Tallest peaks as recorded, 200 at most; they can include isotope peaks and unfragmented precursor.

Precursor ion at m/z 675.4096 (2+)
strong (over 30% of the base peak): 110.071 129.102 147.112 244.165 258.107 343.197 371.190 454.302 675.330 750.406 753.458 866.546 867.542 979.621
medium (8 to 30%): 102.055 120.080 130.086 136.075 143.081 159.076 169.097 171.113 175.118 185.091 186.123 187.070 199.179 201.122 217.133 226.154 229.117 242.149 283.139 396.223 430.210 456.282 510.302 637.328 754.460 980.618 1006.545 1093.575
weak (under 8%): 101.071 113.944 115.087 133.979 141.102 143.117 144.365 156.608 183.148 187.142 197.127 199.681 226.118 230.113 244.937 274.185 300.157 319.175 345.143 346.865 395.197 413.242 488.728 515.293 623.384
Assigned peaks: 258.11 b3 | 129.10 y1-H2O | 866.55 y8 | 753.46 y7 | 454.30 y4 | 371.19 b4 | 979.62 y9 | 343.20 a4 | 244.17 y2 | 147.11 y1 | 750.41 b8-H2O | 867.54 y8 13C | 201.12 internal DI-CO | 143.08 b2 | 130.09 y1-NH3 | 171.11 internal LG | 187.07 internal AD | 754.46 y7 13C | 980.62 y9 13C | 226.15 y2-H2O | 229.12 internal DI | 159.08 internal AD-CO | 230.11 a3 | 143.12 internal LG-CO | 115.09 a2
What it could be: {"AADIILGNKPLPK": 0.99}
Mods: none
Monoisotopic mass: 1348.8078 Da
Precursor mass error: -2.4 ppm
Matched intensity: 63%
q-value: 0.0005
Protein's organism: Mytilus edulis
Observed mass: 1348.805 Da

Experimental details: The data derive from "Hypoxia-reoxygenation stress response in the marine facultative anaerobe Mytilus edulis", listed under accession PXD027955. The biological source of the sample is Mytilus edulis. Conditions of this sample: material: digestive gland mitochondria; extract: phosphoprotein enrichment; treatment: hypoxia-reoxygenation (10 min anoxia, 15 min reoxygenation). For digestion, trypsin was used. Spectrometer: Q Exactive.